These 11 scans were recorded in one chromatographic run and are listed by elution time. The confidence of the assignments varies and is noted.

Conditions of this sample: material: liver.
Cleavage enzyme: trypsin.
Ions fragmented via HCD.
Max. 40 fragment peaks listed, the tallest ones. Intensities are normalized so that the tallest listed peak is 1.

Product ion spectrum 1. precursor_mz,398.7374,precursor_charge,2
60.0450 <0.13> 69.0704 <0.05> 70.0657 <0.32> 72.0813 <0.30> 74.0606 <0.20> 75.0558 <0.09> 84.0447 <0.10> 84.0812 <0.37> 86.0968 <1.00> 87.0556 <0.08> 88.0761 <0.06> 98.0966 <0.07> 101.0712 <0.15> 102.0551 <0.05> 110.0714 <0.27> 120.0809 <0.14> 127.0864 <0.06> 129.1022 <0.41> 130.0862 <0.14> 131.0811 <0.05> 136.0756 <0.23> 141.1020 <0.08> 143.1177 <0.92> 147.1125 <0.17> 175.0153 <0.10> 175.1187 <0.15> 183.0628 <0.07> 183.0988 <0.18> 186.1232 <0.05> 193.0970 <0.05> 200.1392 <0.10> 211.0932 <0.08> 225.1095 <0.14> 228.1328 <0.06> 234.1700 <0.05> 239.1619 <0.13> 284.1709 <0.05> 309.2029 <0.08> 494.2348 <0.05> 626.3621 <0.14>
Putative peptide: [Carbamidomethyl]-IGALTHK
ID confidence: low
Measured neutral mass: 795.460 Da
What each peak is:
L/I immonium	86.0968
a1	143.1177
y1-H2O	129.1022
K-NH3 immonium	84.0812
H immonium	110.0714
T immonium	74.0606
y1	147.1125
y1-NH3	130.0862
y6	626.3621
a2	200.1392
b2	228.1328
y2	284.1709

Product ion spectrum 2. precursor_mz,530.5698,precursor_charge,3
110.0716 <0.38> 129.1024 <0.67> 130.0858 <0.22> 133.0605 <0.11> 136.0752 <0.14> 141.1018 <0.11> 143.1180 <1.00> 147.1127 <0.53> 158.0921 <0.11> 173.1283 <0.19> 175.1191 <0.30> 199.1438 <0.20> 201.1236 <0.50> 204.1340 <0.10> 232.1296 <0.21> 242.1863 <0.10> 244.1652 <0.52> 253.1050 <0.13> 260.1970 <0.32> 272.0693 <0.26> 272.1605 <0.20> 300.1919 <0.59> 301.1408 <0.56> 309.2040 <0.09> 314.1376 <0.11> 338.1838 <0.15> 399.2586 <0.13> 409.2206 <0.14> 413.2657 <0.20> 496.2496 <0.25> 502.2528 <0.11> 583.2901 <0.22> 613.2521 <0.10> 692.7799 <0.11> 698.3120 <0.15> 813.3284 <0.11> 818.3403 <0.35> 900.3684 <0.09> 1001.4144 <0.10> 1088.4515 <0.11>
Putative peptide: [Carbamidomethyl]-IGHHSTSDDSSAYR
ID confidence: low
Not ruled out: IGH[Carbamidomethyl]HSTSDDSSAYR (very low)
Positional isomers that this scan does not fully resolve.
Measured neutral mass: 1588.688 Da
What each peak is for the first candidate:
a1	143.1180
H immonium	110.0716
y1	175.1191
y4	496.2496
y5	583.2901
y6	698.3120
y2	338.1838
Y immonium	136.0752
y3	409.2206
y10	1088.4515
b4	502.2528
y1-NH3	158.0921
y7	813.3284
y9	1001.4144
y11 2+	613.2521
y8	900.3684

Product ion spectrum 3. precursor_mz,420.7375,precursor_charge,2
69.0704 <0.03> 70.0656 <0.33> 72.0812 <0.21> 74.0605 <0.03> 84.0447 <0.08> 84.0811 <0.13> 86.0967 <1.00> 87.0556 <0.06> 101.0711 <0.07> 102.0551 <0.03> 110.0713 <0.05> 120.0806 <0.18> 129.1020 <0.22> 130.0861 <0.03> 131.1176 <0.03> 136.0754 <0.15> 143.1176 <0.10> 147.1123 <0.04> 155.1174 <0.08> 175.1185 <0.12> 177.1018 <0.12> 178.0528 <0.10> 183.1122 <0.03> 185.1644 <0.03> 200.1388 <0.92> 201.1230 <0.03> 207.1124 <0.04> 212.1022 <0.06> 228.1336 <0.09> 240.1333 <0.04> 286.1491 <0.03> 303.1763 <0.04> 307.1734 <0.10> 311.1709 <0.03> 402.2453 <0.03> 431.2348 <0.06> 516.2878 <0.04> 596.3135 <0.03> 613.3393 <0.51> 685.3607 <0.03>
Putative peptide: [Carbamidomethyl]-GLPNVQR
ID confidence: moderate
Measured neutral mass: 839.460 Da
What each peak is:
L/I immonium	86.0967
a2	200.1388
y5	613.3393
P immonium	70.0656
V immonium	72.0812
y1	175.1185
y5 2+	307.1734
b2	228.1336
Q-NH3 immonium	84.0447
Q immonium	101.0711
a1	87.0556
internal PN	212.1022
y4	516.2878
y2	303.1763
y5-NH3	596.3135
y3	402.2453
y2-NH3	286.1491
internal PNV	311.1709

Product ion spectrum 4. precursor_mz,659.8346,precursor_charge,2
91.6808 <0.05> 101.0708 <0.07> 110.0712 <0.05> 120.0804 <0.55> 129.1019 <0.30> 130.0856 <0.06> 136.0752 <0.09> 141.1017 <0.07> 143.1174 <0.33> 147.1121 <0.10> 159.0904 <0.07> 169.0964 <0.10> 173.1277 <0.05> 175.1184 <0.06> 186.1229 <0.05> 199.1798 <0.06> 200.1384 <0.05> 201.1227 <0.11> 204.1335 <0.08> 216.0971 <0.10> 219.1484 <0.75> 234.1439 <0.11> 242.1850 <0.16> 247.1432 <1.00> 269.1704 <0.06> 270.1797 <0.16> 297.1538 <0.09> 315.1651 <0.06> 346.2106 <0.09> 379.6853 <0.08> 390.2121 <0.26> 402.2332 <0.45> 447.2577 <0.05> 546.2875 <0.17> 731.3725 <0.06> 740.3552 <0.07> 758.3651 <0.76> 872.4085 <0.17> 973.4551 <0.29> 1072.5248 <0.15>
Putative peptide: VFVTNPDGSPASK
ID confidence: very high
Chemical formula: C58H91N15O20 | Backbone bonds with an ion: 8 of 12 | Measured neutral mass: 1317.655 Da | Termini: one end was not made by the enzyme
What each peak is:
b2	247.1432
y8	758.3651
a2	219.1484
F immonium	120.0804
y4	402.2332
y1-H2O	129.1019
y10	973.4551
y6	546.2875
y9	872.4085
y11	1072.5248
y2	234.1439
internal VT	201.1227
internal TN	216.0971
y1	147.1121
internal PA	169.0964
internal VTN-H2O	297.1538
b3	346.2106
y8 2+	379.6853
y8-H2O	740.3552
internal PA-CO	141.1017
y1-NH3	130.0856
internal VTN	315.1651
internal VT-CO	173.1277
b4	447.2577

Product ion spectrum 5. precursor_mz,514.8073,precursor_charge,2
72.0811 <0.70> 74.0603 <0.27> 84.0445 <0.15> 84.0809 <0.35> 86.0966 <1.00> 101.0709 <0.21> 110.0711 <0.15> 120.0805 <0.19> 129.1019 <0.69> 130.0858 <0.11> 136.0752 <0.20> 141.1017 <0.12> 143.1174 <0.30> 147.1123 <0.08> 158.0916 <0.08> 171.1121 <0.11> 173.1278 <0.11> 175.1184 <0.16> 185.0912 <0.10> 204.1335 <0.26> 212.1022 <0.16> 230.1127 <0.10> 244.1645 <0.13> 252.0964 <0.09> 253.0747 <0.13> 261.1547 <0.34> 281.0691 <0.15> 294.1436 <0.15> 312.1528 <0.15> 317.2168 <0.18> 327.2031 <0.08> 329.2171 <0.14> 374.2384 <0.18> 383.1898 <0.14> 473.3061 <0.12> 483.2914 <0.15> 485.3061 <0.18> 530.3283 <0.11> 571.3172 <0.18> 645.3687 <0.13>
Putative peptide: [Carbamidomethyl]-ATAVVVNIGK
ID confidence: moderate
Measured neutral mass: 1027.600 Da
What each peak is:
L/I immonium	86.0966
V immonium	72.0811
y1-H2O	129.1019
K-NH3 immonium	84.0809
T immonium	74.0603
y2	204.1335
a1	101.0709
y3	317.2168
b2-H2O	212.1022
y1-NH3	130.0858
y5	530.3283
b2	230.1127
internal VNI	327.2031
y1	147.1123

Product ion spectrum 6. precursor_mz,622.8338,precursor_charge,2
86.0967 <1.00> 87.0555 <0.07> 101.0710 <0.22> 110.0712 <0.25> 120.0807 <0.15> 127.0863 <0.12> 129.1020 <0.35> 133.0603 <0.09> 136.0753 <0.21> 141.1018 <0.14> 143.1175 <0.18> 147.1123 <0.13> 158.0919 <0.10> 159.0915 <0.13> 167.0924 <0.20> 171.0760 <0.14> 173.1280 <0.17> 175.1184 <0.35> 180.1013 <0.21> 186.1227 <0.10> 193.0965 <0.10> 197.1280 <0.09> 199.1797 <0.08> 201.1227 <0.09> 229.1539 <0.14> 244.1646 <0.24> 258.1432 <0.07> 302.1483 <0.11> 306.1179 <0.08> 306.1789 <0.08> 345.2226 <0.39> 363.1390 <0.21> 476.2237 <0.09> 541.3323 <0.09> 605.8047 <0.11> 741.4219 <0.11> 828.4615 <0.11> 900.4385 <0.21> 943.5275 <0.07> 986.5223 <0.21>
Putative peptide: unidentified
Measured neutral mass: 1243.653 Da

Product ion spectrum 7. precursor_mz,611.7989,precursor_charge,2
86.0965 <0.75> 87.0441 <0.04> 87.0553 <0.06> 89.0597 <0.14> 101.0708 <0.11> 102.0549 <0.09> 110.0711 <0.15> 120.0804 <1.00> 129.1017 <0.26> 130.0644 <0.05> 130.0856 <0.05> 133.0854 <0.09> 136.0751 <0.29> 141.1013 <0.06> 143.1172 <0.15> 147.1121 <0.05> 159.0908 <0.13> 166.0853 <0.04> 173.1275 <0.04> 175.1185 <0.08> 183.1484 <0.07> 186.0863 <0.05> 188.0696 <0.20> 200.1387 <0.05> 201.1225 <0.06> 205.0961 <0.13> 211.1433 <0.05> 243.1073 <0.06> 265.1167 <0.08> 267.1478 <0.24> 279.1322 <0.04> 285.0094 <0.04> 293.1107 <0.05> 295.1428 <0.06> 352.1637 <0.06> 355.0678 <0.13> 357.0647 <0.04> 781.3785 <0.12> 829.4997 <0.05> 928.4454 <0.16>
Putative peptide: FFFGGYELSR
ID confidence: low
Measured neutral mass: 1221.583 Da
What each peak is:
F immonium	120.0804
L/I immonium	86.0965
Y immonium	136.0751
a2	267.1478
y8	928.4454
internal FG	205.0961
y7	781.3785
E immonium	102.0549
internal YE-CO	265.1167
y1	175.1185
b2	295.1428
internal FFG	352.1637
internal LS	201.1225
internal YE	293.1107
internal LS-CO	173.1275

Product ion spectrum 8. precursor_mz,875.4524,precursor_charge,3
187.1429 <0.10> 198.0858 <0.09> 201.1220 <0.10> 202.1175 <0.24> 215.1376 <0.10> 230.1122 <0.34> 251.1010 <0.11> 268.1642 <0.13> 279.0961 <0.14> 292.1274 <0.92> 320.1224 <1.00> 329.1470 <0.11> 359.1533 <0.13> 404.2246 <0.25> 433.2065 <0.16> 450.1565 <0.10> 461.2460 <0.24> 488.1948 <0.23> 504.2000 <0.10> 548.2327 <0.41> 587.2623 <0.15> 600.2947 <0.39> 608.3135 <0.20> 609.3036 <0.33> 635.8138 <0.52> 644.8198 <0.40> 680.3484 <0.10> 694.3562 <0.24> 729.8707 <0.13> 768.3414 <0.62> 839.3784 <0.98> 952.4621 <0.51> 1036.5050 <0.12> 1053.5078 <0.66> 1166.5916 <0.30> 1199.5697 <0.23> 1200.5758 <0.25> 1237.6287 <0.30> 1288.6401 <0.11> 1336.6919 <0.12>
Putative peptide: [Carbamidomethyl]-TAEEVKSTVNTAVALTLAC[Carbamidomethyl]FGTQR
ID confidence: moderate
Measured neutral mass: 2623.335 Da
What each peak is:
y7	839.3784
y9	1053.5078
y6	768.3414
b12-H2O 2+	635.8138
y8	952.4621
b12 2+	644.8198
b11-H2O 2+	600.2947
b2	230.1122
b11 2+	609.3036
y10	1166.5916
y11	1237.6287
b11-NH3	1200.5758
y3	404.2246
a2	202.1175
b13 2+	694.3562
y4	461.2460
b4	488.1948
b11-H2O	1199.5697
y5	608.3135
b5	587.2623
b3	359.1533
b14 2+	729.8707
y12	1336.6919
b12	1288.6401
internal LT	215.1376
internal LT-CO	187.1429
internal TV	201.1220

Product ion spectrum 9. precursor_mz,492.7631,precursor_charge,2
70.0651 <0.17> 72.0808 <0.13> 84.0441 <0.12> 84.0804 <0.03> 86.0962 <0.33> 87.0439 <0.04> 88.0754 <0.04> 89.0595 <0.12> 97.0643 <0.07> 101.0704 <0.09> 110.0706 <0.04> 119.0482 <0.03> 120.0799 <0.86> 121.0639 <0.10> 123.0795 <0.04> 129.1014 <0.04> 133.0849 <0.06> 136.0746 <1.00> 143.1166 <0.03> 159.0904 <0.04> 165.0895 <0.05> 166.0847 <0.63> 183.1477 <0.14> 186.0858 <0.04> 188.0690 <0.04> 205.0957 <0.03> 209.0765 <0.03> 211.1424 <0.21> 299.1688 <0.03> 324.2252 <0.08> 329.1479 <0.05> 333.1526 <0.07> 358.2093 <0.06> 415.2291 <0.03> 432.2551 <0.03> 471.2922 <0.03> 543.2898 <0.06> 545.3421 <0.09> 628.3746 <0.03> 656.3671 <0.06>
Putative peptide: LPIFGQYF
ID confidence: high
Chemical formula: C51H69N9O11 | Backbone bonds with an ion: 5 of 7 | Measured neutral mass: 983.512 Da | Termini: one end was not made by the enzyme
What each peak is:
Y immonium	136.0746
F immonium	120.0799
y1	166.0847
L/I immonium	86.0962
b2	211.1424
P immonium	70.0651
a2	183.1477
Q-NH3 immonium	84.0441
Q immonium	101.0704
b3	324.2252
internal FGQ	333.1526
internal PIFGQ	543.2898
b6	656.3671
internal PIF	358.2093
y2	329.1479
internal GQ	186.0858
a6	628.3746
internal FG	205.0957
b4	471.2922
internal PIFG	415.2291

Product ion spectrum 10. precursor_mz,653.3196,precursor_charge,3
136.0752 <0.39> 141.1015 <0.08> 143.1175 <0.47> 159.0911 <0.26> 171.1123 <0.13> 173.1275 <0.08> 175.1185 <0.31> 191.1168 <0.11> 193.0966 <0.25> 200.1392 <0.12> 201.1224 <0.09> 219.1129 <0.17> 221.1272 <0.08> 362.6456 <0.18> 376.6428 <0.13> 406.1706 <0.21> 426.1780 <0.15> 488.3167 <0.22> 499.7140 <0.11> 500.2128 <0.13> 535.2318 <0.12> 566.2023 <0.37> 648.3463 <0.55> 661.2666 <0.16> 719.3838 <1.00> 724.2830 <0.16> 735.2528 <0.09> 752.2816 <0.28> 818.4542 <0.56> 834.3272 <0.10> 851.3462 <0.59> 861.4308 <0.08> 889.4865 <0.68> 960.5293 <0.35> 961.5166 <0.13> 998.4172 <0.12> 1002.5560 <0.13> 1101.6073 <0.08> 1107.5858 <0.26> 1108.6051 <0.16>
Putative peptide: [Carbamidomethyl]-YGQC[Carbamidomethyl]WVFAAVAC[Carbamidomethyl]TVLR
ID confidence: low
Measured neutral mass: 1956.937 Da
What each peak is:
y6	719.3838
y8	889.4865
b6	851.3462
y7	818.4542
y5	648.3463
internal AV-CO	143.1175
Y immonium	136.0752
b4	566.2023
y9	960.5293
y1	175.1185
b5	752.2816
W immonium	159.0911
y10	1107.5858
a1	193.0966
y4	488.3167
b3	406.1706
internal FA	219.1129
a5	724.2830
internal AV	171.1123
b7	998.4172
internal FA-CO	191.1168
b6-NH3	834.3272
internal TV	201.1224
b5-NH3	735.2528
internal TV-CO	173.1275

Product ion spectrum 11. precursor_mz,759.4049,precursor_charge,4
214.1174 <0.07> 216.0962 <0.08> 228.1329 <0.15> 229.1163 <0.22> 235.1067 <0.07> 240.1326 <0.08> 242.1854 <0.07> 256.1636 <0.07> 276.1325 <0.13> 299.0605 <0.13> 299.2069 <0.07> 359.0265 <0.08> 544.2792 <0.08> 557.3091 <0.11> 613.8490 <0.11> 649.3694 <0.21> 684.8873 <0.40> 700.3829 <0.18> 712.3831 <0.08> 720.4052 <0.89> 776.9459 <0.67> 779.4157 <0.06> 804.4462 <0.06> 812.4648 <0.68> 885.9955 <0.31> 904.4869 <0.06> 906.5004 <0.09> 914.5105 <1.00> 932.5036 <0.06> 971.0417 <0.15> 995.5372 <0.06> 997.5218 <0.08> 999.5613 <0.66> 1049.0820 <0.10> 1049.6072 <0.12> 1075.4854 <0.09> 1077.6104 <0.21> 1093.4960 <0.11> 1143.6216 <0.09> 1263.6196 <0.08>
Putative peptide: LDAGSFGTMGVGLGFAIAAALVAKDRSPGQR via the M+1 peak
ID confidence: very high
Chemical formula: C133H217N39O40S | Backbone bonds with an ion: 15 of 30 | Measured neutral mass: 3033.590 Da (M+1 peak)
What each peak is:
y18 2+	914.5105
y14 2+	720.4052
y16 2+	812.4648
y15 2+	776.9459
y20 2+	999.5613
y13 2+	684.8873
y17 2+	885.9955
b2	229.1163
y12 2+	649.3694
y22 2+	1077.6104
y6	700.3829
y19 2+	971.0417
internal GLG	228.1329
internal GFA	276.1325
b12	1093.4960
y11 2+	613.8490
y10 2+	557.3091
b12-H2O	1075.4854
y5	544.2792
internal AGS	216.0962
y9-NH3	997.5218
internal GVG	214.1174
internal VAK	299.2069
internal SF	235.1067
internal AIA	256.1636